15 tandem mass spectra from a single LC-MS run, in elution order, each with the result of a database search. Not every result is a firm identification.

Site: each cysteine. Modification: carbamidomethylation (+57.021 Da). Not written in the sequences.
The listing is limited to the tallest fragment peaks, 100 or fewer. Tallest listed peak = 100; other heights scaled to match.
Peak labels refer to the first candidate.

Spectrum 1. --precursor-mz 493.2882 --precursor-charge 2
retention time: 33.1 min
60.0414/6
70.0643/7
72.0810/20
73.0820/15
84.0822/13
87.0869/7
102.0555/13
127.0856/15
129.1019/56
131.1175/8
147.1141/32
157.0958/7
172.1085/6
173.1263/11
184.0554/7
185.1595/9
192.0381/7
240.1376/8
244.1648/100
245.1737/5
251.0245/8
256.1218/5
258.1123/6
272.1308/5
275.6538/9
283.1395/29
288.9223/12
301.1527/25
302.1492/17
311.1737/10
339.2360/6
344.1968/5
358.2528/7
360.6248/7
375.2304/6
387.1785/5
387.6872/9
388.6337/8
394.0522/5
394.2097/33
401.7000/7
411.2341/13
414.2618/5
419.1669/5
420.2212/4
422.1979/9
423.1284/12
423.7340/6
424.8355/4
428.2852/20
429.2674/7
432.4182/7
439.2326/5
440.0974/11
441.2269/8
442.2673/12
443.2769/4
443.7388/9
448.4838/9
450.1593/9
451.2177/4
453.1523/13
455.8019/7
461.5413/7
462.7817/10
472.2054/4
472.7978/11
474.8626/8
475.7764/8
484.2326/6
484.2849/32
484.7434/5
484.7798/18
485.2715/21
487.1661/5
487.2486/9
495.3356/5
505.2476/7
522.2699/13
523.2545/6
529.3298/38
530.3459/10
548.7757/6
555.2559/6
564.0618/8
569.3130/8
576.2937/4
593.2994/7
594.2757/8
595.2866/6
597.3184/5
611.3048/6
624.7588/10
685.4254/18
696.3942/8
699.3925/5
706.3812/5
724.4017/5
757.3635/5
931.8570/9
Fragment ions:
147.1141,y1
244.1648,y2
428.2852,y4
529.3298,y5
685.4254,y7
301.1527,b2
129.1019,y1-H2O
339.2360,y3-H2O
283.1395,b2-H2O
439.2326,b4-H2O
611.3048,b6-H2O
724.4017,b7-H2O
411.2341,b8-H2O^2+
102.0555,a1
484.2849,parent-H2O^2+
484.7798,parent-NH3^2+
70.0643,imm(P)
72.0810,imm(V)
84.0822,imm(K-NH3)
Call: EK(+43.01)GVTAIPK, probability 85% or (+43.01)-EKGVTAIPK, probability 5%
Cleavages seen: 5 of 8

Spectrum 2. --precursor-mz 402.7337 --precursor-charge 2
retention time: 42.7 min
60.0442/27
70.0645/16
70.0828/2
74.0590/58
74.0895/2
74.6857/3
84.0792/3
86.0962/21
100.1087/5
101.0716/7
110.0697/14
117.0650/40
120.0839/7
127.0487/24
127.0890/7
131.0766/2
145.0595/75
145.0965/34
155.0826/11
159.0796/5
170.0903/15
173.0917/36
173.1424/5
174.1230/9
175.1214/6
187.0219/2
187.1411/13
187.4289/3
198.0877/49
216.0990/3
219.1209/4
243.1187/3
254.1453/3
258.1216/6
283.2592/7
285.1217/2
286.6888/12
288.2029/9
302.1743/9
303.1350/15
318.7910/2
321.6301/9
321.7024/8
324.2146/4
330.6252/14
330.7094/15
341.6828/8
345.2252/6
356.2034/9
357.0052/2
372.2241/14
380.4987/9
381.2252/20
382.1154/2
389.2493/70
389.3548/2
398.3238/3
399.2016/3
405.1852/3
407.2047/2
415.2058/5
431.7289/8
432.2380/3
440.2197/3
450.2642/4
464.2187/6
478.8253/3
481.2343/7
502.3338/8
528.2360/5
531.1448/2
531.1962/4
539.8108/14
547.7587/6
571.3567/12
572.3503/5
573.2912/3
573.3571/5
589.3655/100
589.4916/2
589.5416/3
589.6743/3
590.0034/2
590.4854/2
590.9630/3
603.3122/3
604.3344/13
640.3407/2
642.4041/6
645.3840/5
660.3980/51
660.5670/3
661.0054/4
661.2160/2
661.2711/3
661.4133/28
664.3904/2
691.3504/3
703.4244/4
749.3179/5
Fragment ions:
175.1214,y1
288.2029,y2
389.2493,y3
502.3338,y4
589.3655,y5
660.3980,y6
330.7094,y6^2+
145.0595,b1
216.0990,b2
303.1350,b3
372.2241,y3-NH3
571.3567,y5-H2O
572.3503,y5-NH3
642.4041,y6-H2O
321.7024,y6-H2O^2+
198.0877,b2-H2O
285.1217,b3-H2O
117.0650,a1
60.0442,imm(S)
74.0590,imm(T)
86.0962,imm(L/I)
Call: (+43.01)-TASITLR, probability 90%
Cleavages seen: 6 of 6

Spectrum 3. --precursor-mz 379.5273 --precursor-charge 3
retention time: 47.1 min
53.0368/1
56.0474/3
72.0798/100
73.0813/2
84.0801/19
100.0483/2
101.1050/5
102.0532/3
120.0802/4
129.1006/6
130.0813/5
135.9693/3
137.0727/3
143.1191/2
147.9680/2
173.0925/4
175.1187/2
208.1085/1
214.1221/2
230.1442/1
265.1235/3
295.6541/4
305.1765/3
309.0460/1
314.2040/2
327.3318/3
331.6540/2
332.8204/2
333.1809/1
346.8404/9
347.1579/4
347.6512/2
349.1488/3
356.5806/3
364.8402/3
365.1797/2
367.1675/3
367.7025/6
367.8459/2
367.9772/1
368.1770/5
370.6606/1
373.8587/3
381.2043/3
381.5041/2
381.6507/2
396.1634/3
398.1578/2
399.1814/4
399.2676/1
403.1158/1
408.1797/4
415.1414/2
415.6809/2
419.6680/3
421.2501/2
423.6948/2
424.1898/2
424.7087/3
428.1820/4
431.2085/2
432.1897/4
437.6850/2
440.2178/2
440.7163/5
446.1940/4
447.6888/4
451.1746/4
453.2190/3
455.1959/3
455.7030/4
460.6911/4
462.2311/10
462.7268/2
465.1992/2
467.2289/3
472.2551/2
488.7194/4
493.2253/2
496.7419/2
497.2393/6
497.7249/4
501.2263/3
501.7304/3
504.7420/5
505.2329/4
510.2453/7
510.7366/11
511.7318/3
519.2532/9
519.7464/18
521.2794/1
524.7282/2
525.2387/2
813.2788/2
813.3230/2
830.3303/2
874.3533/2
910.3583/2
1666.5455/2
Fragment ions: no assignments
Call: no reliable match

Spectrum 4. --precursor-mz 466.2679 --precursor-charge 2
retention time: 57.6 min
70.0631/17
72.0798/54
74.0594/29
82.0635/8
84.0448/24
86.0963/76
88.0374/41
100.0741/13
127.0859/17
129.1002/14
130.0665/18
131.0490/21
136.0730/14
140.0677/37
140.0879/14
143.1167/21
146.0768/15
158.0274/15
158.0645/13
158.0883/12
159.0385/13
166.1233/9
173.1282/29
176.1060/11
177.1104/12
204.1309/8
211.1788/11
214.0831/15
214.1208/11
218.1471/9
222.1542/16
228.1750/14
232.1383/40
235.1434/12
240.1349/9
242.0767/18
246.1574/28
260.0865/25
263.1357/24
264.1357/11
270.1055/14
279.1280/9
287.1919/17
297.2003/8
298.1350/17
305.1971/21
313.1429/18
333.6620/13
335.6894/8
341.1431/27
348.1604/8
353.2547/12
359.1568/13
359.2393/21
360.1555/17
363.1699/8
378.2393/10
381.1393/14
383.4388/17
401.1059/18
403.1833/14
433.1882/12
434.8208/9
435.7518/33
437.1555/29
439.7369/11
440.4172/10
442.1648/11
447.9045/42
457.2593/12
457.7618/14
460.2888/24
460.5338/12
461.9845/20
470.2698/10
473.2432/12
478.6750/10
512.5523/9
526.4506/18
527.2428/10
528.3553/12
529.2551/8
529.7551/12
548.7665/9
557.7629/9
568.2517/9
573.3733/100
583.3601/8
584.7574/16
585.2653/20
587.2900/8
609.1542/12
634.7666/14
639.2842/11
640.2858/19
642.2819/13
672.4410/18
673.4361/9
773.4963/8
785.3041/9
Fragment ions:
246.1574,y2
359.2393,y3
460.2888,y4
573.3733,y5
287.1919,y5^2+
672.4410,y6
773.4963,y7
159.0385,b1
260.0865,b2
359.1568,b3
378.2393,y7-H2O^2+
242.0767,b2-H2O
341.1431,b3-H2O
457.2593,parent-H2O^2+
72.0798,imm(V)
74.0594,imm(T)
86.0963,imm(L/I)
Call: (+43.01)-DTVITLAR, probability 85% or other, probability 15%
Cleavages seen: 6 of 7

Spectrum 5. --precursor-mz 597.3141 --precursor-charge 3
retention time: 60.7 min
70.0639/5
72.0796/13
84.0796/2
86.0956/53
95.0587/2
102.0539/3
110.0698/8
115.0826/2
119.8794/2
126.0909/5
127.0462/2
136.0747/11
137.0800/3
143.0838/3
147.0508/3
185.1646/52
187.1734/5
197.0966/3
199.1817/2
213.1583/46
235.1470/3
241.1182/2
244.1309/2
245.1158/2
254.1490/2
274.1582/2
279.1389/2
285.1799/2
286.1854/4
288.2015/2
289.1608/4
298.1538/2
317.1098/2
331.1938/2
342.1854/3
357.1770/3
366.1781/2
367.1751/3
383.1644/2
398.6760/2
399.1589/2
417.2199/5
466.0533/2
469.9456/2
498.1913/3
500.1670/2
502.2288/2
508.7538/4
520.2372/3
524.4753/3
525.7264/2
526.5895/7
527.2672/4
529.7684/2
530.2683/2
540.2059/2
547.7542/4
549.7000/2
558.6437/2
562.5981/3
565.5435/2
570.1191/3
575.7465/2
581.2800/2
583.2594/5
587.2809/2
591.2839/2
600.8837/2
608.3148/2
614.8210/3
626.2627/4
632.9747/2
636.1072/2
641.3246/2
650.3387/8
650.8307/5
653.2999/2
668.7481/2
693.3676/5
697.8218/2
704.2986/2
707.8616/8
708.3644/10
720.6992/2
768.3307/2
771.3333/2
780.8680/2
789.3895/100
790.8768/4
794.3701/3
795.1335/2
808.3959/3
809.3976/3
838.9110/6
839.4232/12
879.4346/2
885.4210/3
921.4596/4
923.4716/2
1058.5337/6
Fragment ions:
289.1608,y2
417.2199,y3
693.3676,y5
808.3959,y6
1058.5337,y8
529.7684,y8^2+
650.8307,y10^2+
707.8616,y11^2+
789.3895,y12^2+
213.1583,b2
780.8680,y12-NH3^2+
185.1646,a2
366.1781,int(HLD)
520.2372,int(DYLQ)
72.0796,imm(V)
86.0956,imm(L/I)
110.0698,imm(H)
136.0747,imm(Y)
137.0800,imm(Y) isotope
530.2683,y8^2+ isotope
708.3644,y11^2+ isotope
Call: IVYNAK(+43.01)HLDYLQNR, probability 80% or other, probability 20%

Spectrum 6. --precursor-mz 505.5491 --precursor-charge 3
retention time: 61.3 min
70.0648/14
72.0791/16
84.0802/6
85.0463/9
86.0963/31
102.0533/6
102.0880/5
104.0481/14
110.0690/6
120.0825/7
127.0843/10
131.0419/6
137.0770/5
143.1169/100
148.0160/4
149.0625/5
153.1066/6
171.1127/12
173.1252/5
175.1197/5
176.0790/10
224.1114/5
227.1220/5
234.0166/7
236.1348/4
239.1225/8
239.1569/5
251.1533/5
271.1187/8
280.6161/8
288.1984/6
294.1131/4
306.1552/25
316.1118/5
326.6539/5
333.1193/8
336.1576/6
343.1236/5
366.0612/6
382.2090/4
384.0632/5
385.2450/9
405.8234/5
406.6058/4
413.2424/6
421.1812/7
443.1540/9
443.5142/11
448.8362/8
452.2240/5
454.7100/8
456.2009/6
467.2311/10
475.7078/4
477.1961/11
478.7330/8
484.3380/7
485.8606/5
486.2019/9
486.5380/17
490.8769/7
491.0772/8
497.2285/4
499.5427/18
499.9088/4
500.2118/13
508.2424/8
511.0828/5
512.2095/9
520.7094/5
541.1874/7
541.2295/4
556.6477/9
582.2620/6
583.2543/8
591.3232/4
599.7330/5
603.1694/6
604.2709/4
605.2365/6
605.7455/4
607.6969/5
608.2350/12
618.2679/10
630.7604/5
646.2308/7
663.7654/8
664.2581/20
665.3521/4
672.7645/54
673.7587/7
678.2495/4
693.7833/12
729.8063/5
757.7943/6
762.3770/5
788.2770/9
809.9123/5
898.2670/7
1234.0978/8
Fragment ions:
175.1197,y1
306.1552,y2
421.1812,y3
467.2311,y7^2+
608.2350,y9^2+
672.7645,y10^2+
486.5380,y11^3+
171.1127,b2
605.2365,b10^2+
599.7330,y9-NH3^2+
663.7654,y10-H2O^2+
664.2581,y10-NH3^2+
143.1169,a2
499.5427,parent-H2O^3+
72.0791,imm(V)
86.0963,imm(L/I)
102.0533,imm(E)
110.0690,imm(H)
Call: GIEDEYVHLDMR and a calcium ion in place of two protons (+37.947 Da), position not fixed by the fragments, probability 90%

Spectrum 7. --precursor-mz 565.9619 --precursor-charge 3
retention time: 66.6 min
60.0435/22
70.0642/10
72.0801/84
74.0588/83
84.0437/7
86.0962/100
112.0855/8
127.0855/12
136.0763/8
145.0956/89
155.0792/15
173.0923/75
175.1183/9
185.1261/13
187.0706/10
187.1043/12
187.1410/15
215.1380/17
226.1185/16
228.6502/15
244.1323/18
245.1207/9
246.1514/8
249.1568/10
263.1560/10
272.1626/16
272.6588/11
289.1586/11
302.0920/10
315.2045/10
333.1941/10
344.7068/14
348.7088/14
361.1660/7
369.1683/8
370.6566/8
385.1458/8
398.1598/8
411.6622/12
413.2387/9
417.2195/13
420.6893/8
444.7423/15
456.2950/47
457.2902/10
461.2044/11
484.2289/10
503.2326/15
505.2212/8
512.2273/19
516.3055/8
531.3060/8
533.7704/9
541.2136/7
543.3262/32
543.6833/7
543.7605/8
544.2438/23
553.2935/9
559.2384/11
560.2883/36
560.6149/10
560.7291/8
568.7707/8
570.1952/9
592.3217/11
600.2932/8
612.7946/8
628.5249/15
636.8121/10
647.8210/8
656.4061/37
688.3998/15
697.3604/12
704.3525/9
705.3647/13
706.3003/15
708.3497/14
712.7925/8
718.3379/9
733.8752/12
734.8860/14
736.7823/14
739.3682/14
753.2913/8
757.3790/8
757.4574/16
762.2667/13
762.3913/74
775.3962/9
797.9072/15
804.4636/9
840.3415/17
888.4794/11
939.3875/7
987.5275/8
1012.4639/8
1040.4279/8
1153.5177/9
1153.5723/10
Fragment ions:
175.1183,y1
456.2950,y4
228.6502,y4^2+
543.3262,y5
272.1626,y5^2+
656.4061,y6
757.4574,y7
705.3647,y13^2+
733.8752,y14^2+
762.3913,y15^2+
797.9072,y16^2+
173.0923,b2
753.2913,b8
840.3415,b9
939.3875,b10
1153.5177,b12
263.1560,y5-H2O^2+
155.0792,b2-H2O
74.0588,a1
145.0956,a2
560.2883,parent-NH3^3+
215.1380,int(TL)
60.0435,imm(S)
70.0642,imm(P)
72.0801,imm(V)
86.0962,imm(L/I)
112.0855,imm(R-NH3)
Call: TAGGTDLDSVTLSPALR + a sodium ion in place of a proton (+21.982 Da) (site open), probability 90%

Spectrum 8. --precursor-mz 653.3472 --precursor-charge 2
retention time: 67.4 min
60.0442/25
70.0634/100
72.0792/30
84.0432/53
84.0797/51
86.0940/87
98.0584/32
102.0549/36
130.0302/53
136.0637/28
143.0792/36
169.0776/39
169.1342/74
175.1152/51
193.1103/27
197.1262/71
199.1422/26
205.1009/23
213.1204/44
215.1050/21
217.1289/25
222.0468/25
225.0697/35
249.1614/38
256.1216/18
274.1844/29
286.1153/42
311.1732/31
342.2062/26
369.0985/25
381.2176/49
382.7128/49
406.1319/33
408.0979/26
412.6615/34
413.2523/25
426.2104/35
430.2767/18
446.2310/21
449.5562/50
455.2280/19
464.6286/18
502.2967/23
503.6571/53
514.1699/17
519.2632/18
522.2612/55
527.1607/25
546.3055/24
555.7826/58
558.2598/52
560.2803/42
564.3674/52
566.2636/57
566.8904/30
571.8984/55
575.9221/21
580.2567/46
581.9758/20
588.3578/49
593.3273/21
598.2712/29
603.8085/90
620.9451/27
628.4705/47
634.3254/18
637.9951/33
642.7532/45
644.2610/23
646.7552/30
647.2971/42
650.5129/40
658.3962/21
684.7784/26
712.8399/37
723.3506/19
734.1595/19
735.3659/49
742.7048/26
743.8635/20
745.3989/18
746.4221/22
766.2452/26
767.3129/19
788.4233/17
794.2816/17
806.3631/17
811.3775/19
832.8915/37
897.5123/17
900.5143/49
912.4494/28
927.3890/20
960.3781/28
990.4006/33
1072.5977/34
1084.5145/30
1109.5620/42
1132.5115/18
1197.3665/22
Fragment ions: no assignments
Call: no reliable match

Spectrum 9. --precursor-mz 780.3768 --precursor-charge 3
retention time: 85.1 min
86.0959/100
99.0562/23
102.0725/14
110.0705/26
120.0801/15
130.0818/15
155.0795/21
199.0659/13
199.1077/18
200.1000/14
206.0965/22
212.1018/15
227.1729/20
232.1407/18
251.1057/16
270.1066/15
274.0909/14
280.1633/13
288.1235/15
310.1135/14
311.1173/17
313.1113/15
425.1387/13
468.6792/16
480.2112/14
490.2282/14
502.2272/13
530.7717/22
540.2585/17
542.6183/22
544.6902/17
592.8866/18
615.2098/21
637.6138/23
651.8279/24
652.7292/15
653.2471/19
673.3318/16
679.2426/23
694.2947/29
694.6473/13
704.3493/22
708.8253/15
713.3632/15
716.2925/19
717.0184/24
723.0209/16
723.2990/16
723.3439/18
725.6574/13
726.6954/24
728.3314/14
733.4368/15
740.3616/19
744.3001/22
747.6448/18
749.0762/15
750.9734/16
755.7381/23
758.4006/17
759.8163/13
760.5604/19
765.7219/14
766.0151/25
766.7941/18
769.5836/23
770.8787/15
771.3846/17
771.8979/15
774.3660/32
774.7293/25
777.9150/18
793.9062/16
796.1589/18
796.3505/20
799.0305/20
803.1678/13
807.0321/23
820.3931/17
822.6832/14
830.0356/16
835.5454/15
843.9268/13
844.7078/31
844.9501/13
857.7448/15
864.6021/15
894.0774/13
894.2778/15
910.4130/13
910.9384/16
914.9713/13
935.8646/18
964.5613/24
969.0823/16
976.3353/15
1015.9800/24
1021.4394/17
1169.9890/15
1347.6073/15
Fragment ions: no assignments
Call: none found

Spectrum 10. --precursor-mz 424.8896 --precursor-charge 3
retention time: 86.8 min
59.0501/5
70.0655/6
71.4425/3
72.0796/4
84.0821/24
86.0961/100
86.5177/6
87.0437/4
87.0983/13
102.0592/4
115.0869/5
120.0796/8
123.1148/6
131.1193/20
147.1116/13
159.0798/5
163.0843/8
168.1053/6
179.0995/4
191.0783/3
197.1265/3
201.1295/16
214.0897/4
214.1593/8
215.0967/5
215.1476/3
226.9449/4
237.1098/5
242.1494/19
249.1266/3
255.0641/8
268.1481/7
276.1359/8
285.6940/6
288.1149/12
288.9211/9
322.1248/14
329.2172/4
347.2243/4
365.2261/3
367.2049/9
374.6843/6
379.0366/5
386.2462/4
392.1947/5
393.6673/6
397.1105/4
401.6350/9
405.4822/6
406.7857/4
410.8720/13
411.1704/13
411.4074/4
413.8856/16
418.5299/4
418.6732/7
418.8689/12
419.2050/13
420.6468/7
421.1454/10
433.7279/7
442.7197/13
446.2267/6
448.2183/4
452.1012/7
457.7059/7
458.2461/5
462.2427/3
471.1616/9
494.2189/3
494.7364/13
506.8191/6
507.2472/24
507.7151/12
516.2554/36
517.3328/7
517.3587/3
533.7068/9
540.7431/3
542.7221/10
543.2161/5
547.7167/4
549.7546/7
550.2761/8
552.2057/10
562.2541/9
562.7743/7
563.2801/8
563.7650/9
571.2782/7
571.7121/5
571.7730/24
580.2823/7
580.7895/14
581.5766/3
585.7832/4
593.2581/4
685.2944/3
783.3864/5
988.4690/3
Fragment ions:
147.1116,y1
347.2243,y3
517.3328,y5
783.3864,y7
392.1947,y7^2+
442.7197,y8^2+
516.2554,y9^2+
580.2823,y10^2+
242.1494,b2
329.2172,y3-H2O
386.2462,y4-H2O
507.2472,y9-H2O^2+
571.2782,y10-H2O^2+
571.7730,y10-NH3^2+
419.2050,parent-NH3^3+
72.0796,imm(V)
86.0961,imm(L/I)
120.0796,imm(F)
87.0983,imm(L/I) isotope
Call: LQFTDILGTVK with a calcium ion in place of two protons (+37.947 Da) (unlocalised), probability 90%

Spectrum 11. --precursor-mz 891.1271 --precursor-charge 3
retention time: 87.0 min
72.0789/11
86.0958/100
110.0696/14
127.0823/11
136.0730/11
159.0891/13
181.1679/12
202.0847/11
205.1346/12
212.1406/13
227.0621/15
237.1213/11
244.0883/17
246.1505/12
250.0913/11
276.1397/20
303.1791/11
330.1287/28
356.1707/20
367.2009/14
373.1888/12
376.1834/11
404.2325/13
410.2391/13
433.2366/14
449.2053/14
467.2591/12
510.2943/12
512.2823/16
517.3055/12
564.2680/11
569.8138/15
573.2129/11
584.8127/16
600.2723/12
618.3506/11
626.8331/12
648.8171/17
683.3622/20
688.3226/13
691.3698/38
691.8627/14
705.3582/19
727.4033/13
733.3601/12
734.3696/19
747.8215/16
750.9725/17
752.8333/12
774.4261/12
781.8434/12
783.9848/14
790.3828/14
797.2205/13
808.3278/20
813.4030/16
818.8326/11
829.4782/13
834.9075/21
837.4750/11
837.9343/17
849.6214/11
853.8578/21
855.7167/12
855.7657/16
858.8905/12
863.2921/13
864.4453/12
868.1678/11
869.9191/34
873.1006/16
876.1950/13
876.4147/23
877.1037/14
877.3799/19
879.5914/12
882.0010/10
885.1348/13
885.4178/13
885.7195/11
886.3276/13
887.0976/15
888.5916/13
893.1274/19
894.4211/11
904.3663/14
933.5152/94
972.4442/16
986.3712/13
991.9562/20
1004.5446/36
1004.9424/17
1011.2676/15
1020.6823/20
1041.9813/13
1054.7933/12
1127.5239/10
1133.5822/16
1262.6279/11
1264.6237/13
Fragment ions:
303.1791,y2
517.3055,y4
618.3506,y5
933.5152,y8
467.2591,y8^2+
1004.5446,y9
1133.5822,y10
1262.6279,y11
244.0883,b2
376.1834,b7^2+
864.4453,b8
648.8171,b11^2+
705.3582,b12^2+
869.9191,b15^2+
227.0621,b2-NH3
733.3601,b7-H2O
330.1287,int(EEA)
72.0789,imm(V)
86.0958,imm(L/I)
110.0696,imm(H)
Call: DQLASVHINM(+15.99)K(+43.01)IEEAPFATLTQR, probability 90%
Cleavages seen: 11 of 22

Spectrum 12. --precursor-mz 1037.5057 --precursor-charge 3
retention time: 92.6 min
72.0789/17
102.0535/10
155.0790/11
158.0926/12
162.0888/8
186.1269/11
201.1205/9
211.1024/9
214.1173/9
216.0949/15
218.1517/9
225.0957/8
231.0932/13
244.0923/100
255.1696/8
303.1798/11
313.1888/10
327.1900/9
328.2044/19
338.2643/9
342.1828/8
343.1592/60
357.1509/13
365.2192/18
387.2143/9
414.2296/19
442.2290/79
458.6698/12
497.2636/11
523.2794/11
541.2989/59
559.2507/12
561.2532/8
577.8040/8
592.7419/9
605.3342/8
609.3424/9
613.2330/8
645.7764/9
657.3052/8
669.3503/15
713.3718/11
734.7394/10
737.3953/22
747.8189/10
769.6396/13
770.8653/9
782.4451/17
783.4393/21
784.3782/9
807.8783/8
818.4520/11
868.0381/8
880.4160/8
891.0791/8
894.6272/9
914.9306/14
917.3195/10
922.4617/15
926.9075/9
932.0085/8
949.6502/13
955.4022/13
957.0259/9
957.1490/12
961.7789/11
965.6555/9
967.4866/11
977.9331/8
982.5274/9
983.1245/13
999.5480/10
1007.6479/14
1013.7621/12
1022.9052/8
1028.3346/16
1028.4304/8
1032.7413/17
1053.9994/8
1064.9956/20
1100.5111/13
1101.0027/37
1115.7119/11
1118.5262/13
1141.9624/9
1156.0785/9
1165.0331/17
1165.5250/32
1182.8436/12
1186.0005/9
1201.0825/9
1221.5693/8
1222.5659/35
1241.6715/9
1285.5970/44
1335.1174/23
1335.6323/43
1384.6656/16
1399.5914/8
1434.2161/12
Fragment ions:
218.1517,y2
365.2192,y3
737.3953,y6
967.4866,y8
1064.9956,y20^2+
1100.5111,y21^2+
1165.0331,y22^2+
1221.5693,y23^2+
1285.5970,y24^2+
1335.1174,y25^2+
1384.6656,y26^2+
1434.2161,y27^2+
244.0923,b2
343.1592,b3
442.2290,b4
541.2989,b5
669.3503,b6
782.4451,b7
982.5274,b9
201.1205,y2-NH3
523.2794,b5-H2O
216.0949,a2
72.0789,imm(V)
102.0535,imm(E)
1165.5250,y22^2+ isotope
Call: DQVVVQIEAPGLEGTVGAQDDETPQFFAK and a sodium ion in place of a proton (+21.982 Da), position not fixed by the fragments, probability 40% or other, probability 60%

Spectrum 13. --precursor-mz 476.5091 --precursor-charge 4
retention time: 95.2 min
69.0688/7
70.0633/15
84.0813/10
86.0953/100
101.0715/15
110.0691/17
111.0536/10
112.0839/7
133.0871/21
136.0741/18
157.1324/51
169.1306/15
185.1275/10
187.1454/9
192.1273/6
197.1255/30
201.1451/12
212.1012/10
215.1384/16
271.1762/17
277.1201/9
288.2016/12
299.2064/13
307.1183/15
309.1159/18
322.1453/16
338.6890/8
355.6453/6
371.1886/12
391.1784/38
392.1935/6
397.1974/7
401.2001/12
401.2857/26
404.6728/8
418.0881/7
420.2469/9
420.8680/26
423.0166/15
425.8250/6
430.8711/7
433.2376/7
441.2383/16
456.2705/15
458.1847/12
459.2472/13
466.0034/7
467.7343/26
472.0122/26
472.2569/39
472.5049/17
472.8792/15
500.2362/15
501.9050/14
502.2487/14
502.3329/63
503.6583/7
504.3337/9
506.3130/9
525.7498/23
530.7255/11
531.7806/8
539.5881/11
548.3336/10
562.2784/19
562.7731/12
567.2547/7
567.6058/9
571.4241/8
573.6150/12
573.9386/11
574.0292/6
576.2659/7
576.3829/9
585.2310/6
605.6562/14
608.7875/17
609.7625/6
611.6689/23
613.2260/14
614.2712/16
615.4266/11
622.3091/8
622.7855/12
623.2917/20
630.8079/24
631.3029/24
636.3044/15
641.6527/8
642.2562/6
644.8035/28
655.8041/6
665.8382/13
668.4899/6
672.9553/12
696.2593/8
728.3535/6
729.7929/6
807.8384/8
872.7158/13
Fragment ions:
288.2016,y2
401.2857,y3
201.1451,y3^2+
502.3329,y4
185.1275,b2
613.2260,b5
644.8035,b12^2+
299.2064,y5-H2O^2+
157.1324,a2
271.1762,a3
585.2310,a5
70.0633,imm(P)
86.0953,imm(L/I)
110.0691,imm(H)
Call: ALNFEPVALGTHLTILR + a calcium ion in place of two protons (+37.947 Da) (site open), probability 40% or other, probability 60%

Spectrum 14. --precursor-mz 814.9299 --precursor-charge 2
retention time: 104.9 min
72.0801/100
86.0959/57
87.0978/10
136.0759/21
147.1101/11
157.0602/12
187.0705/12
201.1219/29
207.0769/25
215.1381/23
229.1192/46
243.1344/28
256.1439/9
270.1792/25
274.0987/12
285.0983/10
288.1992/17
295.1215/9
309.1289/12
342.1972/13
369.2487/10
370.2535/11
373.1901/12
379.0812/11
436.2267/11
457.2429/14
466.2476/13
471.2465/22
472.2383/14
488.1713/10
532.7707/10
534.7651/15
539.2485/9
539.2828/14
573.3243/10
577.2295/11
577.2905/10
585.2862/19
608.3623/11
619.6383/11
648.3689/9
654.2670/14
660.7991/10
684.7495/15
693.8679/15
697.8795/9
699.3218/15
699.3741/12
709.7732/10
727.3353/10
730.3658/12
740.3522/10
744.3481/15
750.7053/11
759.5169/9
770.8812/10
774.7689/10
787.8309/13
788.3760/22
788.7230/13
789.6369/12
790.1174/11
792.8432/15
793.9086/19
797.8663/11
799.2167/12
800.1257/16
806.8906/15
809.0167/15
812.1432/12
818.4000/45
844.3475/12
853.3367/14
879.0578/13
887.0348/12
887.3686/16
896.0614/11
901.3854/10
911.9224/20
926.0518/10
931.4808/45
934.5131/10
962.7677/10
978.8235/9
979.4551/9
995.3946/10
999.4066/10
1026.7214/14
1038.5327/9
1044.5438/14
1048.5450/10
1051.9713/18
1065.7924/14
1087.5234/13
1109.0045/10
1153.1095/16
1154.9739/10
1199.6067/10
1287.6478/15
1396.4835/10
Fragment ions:
818.4000,y7
931.4808,y8
466.2476,y8^2+
1287.6478,y11
693.8679,y12^2+
243.1344,b2
342.1972,b3
471.2465,b4
585.2862,b5
457.2429,y8-H2O^2+
215.1381,a2
72.0801,imm(V)
86.0959,imm(L/I)
87.0978,imm(L/I) isotope
Call: EIVQ(+0.98)NILEDLTGQR, probability 10% or ELVQ(+0.98)NILEDLTGQR, probability 10% or EIVQN(+0.98)ILEDLTGQR, probability 10% or other, probability 70%

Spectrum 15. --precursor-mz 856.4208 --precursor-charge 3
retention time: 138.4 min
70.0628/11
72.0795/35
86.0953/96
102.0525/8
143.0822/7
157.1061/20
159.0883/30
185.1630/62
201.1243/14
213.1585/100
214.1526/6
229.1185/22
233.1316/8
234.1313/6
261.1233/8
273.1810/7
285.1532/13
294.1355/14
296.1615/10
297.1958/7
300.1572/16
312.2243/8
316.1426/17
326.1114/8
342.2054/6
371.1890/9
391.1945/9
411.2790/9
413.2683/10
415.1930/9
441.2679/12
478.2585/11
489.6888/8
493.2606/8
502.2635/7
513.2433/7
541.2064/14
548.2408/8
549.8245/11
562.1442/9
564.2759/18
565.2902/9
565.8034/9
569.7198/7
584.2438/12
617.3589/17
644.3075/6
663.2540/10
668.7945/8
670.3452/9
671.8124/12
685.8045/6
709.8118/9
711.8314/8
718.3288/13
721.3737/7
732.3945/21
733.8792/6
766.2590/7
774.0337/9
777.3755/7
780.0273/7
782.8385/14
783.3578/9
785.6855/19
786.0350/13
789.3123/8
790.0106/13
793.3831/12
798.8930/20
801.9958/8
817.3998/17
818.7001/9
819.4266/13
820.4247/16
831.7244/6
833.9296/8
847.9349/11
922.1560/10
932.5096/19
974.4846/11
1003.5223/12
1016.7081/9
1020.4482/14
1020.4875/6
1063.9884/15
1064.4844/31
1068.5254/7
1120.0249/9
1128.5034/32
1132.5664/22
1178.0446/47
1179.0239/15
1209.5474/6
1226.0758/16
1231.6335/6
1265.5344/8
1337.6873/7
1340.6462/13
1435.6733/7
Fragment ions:
391.1945,y3
617.3589,y5
732.3945,y6
819.4266,y7
932.5096,y8
1003.5223,y9
1132.5664,y10
1231.6335,y11
847.9349,y16^2+
1020.4875,y19^2+
1063.9884,y20^2+
1128.5034,y21^2+
1178.0446,y22^2+
213.1585,b2
312.2243,b3
441.2679,b4
1265.5344,b12
1435.6733,b14
157.1061,y1-H2O
493.2606,y9-H2O^2+
185.1630,a2
300.1572,int(AVE)
371.1890,int(AAVE)
72.0795,imm(V)
86.0953,imm(L/I)
1064.4844,y20^2+ isotope
Call: IVVESDDDEVAAAVEALSDLLSER with a sodium ion in place of a proton (+21.982 Da) (unlocalised), probability 90%

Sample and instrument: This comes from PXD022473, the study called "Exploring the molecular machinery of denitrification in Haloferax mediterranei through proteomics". Taxonomy: Haloferax mediterranei ATCC 33500. Recorded for this sample: strain: R-4 (ATCC 33500); material: membrane fraction (detergent micelles); genotype: wild type; treatment: anaerobic with 50 mM nitrate (denitrifying); time: 6 days anaerobic incubation; medium: 20% salt water with 0.5% yeast extract; extract: Triton X-100 solubilised membrane proteins; method: reversed-phase peptide LC, positive ESI QTOF, Auto MS/MS. The proteins had been digested by trypsin. Fragmented using CID.